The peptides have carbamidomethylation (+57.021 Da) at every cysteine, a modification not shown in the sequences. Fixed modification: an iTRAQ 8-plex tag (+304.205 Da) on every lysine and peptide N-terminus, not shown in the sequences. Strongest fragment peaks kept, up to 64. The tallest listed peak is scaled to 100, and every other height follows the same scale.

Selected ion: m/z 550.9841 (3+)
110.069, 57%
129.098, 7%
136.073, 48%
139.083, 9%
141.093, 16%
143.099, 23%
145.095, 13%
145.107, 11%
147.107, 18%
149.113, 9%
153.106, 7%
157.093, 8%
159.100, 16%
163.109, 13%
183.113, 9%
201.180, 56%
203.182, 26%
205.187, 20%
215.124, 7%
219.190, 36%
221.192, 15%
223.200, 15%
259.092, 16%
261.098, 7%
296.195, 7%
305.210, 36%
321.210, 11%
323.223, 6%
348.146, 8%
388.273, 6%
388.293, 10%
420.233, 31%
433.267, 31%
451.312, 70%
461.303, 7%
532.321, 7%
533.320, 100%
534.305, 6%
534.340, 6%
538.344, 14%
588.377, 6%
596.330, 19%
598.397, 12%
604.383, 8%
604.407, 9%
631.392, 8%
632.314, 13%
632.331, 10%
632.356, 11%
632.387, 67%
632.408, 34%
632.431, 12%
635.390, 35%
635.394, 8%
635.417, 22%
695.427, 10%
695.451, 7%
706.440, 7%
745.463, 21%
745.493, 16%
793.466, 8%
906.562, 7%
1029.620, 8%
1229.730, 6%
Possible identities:
1. QYIESGAFK | 90%
PTMs: only the fixed ones | Chemical formula: C62[13C]14H119N17[15N]2O21 | Error: +4.0 ppm | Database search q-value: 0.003 | Neutral mass: 1649.930 Da | Order taken from the database: I3-A7
Annotation: b1 (433.267), y1 (451.312), b2 (596.330), y2 (598.397)

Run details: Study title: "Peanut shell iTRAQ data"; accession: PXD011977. Origin (species): Arachis hypogaea. Proteolytic enzyme: trypsin. For these measurements the instrument was TripleTOF 5600.